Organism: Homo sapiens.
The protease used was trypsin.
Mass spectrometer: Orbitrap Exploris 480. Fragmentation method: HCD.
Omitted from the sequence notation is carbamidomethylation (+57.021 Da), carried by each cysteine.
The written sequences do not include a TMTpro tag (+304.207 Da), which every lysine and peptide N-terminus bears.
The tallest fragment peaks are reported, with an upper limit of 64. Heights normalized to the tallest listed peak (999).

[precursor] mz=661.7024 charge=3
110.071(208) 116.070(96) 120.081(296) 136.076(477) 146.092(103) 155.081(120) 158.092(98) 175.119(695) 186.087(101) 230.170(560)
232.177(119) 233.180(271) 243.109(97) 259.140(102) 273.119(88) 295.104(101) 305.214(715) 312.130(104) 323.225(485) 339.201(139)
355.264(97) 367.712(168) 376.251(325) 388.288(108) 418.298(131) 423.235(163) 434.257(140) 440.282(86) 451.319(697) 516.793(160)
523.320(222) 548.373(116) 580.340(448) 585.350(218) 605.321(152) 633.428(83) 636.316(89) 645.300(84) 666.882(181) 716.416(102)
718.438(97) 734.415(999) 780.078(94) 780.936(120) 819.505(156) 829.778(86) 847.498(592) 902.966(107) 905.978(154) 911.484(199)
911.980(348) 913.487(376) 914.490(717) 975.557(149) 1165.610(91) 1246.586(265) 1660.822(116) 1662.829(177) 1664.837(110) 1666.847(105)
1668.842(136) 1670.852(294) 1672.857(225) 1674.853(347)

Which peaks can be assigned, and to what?
120.081 = imm(F), 136.076 = imm(Y), 158.092 = y1-NH3, 175.119 = y1, 259.140 = y2-NH3, 305.214 = intact tag, 423.235 = y3, 585.350 = b5 2+, 666.882 = b6 2+, 716.416 = b7 2+, 780.936 = b8 2+, 1246.586 = y10

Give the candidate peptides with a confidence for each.
KGNFNYVEFTR
Reliability: very strong

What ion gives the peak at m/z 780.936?
It is b8 2+ at m/z 780.936: the first 8 residues (KGNFNYVE), charge 2+.

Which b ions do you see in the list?
b5, b6, b7 and b8.